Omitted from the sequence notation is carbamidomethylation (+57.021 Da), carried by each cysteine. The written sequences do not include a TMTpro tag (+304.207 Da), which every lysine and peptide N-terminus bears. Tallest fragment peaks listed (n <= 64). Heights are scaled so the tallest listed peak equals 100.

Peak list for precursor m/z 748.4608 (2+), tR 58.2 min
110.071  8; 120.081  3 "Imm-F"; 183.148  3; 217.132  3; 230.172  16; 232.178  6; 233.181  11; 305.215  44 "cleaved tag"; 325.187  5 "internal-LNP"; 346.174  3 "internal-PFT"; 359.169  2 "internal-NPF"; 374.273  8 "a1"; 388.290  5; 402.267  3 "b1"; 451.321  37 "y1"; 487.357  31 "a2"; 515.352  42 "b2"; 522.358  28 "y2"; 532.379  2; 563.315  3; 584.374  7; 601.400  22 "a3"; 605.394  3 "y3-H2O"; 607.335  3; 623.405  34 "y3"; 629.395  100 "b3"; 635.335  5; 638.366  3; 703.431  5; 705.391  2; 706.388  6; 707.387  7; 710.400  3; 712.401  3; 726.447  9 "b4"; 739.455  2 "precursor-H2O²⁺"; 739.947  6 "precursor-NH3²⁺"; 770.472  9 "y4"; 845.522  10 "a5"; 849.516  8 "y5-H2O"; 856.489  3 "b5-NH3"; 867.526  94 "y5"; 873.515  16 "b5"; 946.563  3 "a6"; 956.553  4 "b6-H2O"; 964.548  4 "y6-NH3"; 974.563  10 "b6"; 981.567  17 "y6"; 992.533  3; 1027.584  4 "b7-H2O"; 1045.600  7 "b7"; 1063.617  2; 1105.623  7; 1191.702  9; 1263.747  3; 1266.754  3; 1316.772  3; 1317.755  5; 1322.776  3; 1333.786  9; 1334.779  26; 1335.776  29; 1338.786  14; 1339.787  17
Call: PLNPFTAK
Reliability: fairly confident, 90%
Competing matches: n/a
Theoretical neutral mass: 1494.9055 Da
Share of listed intensity explained: 71%
Bonds covered: 7 of 7
Observed mass: 1494.907 Da
Order not shown by the fragments: none

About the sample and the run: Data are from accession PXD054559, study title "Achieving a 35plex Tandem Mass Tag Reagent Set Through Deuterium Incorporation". The sample under study is from Homo sapiens. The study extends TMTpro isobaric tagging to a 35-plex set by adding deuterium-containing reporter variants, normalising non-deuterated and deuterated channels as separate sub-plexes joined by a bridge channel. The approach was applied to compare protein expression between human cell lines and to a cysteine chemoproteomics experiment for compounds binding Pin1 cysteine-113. Experimental condition: material: cells. enzyme=trypsin. How were the ions fragmented? By HCD.